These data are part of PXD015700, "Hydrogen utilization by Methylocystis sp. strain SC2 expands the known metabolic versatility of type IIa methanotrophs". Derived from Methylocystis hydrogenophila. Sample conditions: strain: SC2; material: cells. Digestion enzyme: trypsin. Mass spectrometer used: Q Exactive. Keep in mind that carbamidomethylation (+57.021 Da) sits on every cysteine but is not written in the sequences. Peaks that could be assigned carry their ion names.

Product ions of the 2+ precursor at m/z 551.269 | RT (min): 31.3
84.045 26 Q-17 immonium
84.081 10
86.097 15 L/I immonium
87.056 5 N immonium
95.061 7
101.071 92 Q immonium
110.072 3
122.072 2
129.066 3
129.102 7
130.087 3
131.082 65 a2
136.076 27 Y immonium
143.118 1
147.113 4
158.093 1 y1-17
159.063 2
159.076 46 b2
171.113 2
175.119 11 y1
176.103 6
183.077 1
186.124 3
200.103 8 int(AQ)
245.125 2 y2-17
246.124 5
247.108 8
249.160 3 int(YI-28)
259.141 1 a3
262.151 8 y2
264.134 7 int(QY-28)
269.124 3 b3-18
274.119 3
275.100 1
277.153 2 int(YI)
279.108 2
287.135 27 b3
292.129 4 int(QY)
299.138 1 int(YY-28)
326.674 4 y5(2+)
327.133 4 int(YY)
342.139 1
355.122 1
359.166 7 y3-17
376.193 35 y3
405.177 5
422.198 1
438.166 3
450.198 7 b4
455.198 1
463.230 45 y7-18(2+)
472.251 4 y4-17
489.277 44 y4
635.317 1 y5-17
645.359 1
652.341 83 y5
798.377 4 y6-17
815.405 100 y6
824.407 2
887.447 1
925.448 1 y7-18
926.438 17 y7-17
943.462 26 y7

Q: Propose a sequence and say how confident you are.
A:
* SAQYYINSR - 0.99

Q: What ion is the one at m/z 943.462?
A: mz=943.462; ion=y7; description=the last 7 residues (QYYINSR), charge 1+

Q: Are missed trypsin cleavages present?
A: No site was missed.

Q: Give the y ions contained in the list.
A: y1, y2, y3, y4, y5, y6 and y7.